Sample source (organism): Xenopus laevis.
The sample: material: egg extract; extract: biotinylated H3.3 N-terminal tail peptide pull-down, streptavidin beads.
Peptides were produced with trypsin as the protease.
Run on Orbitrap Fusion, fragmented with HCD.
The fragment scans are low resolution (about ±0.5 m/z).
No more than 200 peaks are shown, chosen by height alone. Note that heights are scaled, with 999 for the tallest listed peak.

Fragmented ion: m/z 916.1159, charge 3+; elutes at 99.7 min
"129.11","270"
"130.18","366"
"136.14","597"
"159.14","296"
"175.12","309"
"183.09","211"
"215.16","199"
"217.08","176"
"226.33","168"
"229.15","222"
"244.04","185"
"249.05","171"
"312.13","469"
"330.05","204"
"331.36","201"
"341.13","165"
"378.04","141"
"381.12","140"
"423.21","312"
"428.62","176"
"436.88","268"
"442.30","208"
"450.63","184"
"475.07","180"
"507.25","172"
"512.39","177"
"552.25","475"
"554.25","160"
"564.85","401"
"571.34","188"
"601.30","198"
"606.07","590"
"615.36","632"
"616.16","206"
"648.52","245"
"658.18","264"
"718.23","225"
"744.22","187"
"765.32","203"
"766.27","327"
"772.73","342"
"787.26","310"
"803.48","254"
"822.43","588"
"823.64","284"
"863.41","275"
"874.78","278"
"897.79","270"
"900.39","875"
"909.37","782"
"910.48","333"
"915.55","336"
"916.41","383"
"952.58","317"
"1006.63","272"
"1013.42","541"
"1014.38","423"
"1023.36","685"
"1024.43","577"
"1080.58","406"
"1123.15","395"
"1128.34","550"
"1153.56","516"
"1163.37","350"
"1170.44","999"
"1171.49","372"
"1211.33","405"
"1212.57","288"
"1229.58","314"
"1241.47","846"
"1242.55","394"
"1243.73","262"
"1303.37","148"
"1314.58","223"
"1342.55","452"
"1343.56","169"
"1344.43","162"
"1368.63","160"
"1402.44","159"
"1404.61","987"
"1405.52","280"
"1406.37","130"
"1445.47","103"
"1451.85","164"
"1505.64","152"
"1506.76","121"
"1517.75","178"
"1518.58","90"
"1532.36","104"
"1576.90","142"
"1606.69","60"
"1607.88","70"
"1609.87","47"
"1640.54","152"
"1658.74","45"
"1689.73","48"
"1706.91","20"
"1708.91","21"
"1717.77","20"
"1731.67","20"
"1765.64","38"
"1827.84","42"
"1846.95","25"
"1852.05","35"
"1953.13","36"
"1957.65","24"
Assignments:
136.14: imm. Y
175.12: y1
423.21: y3
450.63: b7^2
507.25: b8^2
512.39: y9^2
552.25: y4
564.85: b9^2
601.30: b5
615.36: b10^2
744.22: b12-H2O^2
765.32: y6
787.26: b6
822.43: y7
900.39: b7
909.37: y8
910.48: y8+i
1013.42: b8
1014.38: b8+i
1023.36: y9
1128.34: b9
1170.44: y10
1171.49: y10+i
1229.58: b10
1241.47: y11
1242.55: y11+i
1342.55: b11
1343.56: b11+i
1404.61: y12
1405.52: y12+i
1505.64: b12
1506.76: b12+i
1517.75: y13
1518.58: y13+i
1846.95: y16
Rank 1: NSDRQWLIDTLYAFNSGNVETFR 99%
Modifications: none; Elemental formula: C122H180N34O39; Matched intensity: 49%; Neutral mass: 2745.326 Da